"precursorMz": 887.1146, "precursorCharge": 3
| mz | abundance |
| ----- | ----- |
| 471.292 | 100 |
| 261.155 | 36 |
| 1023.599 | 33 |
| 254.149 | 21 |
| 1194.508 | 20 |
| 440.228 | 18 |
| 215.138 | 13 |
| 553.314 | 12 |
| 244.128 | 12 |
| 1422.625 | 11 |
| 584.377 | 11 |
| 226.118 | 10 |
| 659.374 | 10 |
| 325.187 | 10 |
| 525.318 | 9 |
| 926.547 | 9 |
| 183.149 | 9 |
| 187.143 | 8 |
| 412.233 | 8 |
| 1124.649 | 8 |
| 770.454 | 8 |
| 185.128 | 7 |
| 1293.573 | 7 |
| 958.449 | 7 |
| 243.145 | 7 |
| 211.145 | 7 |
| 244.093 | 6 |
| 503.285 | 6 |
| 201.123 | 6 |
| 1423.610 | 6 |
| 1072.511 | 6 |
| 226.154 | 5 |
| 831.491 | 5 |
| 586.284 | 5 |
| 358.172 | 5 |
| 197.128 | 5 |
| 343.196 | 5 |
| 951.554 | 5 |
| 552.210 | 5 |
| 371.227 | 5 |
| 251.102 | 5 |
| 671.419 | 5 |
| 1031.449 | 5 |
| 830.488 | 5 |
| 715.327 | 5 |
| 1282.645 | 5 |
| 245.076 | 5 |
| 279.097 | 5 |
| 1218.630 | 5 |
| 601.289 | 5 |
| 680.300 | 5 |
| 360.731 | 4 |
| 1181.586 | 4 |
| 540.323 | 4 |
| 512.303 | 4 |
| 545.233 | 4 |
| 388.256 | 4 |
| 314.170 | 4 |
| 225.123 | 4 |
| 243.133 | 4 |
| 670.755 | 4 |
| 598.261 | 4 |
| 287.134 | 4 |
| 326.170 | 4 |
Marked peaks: y2 +NK = 261.16; y4 +PI = 471.29; y5 +I = 584.38; y6 +W = 770.45; y8 +GV = 926.55; y9 +P = 1023.60; y9(2+) = 512.30; y10 +T = 1124.65; b2 +YD = 279.10; b4 +WS = 552.21; b10 = 1194.51; b11 +V = 1293.57; b12 +E = 1422.63; y2-H2O = 243.15; y2-NH3 = 244.13; a2 = 251.10; internal IP-CO = 183.15; internal IT-CO = 187.14; internal IT-H2O = 197.13; internal IP = 211.15; internal IT = 215.14; internal EI-H2O = 225.12; internal EI = 243.13; internal DE = 245.08; internal PGV = 254.15; internal PIN = 325.19; internal NKD = 358.17; internal PGVW = 440.23; internal PGVWI = 553.31
Proposed peptide: YDWSGVNKDEVEITPGVWIPINK
Estimated confidence: 99%
Competing matches: none close
Molecular formula: C123H183N29O37; Monoisotopic mass: 2658.3330 Da; Error: -4.1 ppm; Matched intensity: 68%; Bond coverage: 12 of 22; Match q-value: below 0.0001; Protein: Ferric siderophore receptor, putative, TonB receptor family (CT1953, Q8KB41); Species: Chlorobaculum tepidum; Observed mass: 2658.322 Da

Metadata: In terms of species, the sample is from Chlorobaculum tepidum TLS. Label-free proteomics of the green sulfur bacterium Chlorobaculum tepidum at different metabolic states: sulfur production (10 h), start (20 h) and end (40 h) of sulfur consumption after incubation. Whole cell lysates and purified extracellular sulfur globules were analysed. Sample details: material: whole cell lysate; time: 20 hours post incubation. Digestion of the proteins employed trypsin. Fragmentation was done with HCD.